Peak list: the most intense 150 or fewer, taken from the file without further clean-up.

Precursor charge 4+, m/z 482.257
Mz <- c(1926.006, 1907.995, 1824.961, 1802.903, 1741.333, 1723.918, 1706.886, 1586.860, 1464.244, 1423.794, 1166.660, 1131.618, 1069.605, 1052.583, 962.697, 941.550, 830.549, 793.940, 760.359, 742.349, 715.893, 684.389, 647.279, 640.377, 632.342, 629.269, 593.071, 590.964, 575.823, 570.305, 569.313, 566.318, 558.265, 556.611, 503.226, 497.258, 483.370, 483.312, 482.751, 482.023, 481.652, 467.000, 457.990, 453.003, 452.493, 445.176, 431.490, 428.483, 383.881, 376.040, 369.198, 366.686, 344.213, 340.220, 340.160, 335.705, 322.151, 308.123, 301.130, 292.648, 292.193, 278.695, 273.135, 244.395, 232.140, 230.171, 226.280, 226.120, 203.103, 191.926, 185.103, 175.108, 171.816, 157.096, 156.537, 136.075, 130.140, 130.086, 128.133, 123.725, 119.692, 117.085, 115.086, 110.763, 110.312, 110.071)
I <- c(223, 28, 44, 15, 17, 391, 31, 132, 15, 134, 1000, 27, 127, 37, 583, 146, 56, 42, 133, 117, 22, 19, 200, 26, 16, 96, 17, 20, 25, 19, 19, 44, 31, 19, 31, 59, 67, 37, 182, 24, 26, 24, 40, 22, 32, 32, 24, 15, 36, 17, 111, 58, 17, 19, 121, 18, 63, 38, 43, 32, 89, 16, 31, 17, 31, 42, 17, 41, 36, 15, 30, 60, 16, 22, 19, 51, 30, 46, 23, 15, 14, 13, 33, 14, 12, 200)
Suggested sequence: TTHYGSLPQK[+229.1629]SQHGR
Assignment confidence: 99%
Molecular formula: C80[13C]4H133N26[15N]O25
Share of listed intensity explained: 66%
Backbone bonds with an ion: 12 of 14
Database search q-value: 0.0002
Precursor neutral mass: 1924.999 Da
Annotation: 232.140 is y2; 369.198 is y3; 185.103 is y3++; 497.258 is y4; 292.648 is y5++; 941.550 is y6; 1069.605 is y7; 1166.660 is y8; 640.377 is y9++; 1423.794 is y11; 1586.860 is y12; 793.940 is y12++; 1723.918 is y13; 1824.961 is y14; 203.103 is b2; 340.160 is b3; 503.226 is b4; 647.279 is b6; 760.359 is b7; 1052.583 is y7-NH3; 1706.886 is y13-NH3; 322.151 is b3-H2O; 629.269 is b6-H2O; 742.349 is b7-H2O; 175.108 is a2; 1926.006 is parent; 226.120 is internal PQ; 273.135 is internal HY-CO; 301.130 is internal HY; 308.123 is internal YGS; 110.071 is imm(H); 136.075 is imm(Y); 230.171 is whole tag; 128.133 is reporter ion; 130.140 is reporter ion

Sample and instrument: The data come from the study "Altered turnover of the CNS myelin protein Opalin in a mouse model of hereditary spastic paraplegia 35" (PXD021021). The sample derives from Mus musculus. The study asks how loss of fatty acid 2-hydroxylase (FA2H), the cause of spastic paraplegia 35, changes the protein make-up of central nervous system myelin. Brain myelin from wild-type and FA2H knockout mice aged 6, 13 and 17 months was compared by TMT-labelled quantitative proteomics. Sample conditions: material: brain myelin; mixed conditions: wild type and FA2H knockout at 6, 13 and 17 months. Proteolysis: trypsin. Measurements were performed with LTQ Orbitrap Velos as the instrument. Note that fragments of known charge are reported as if singly charged.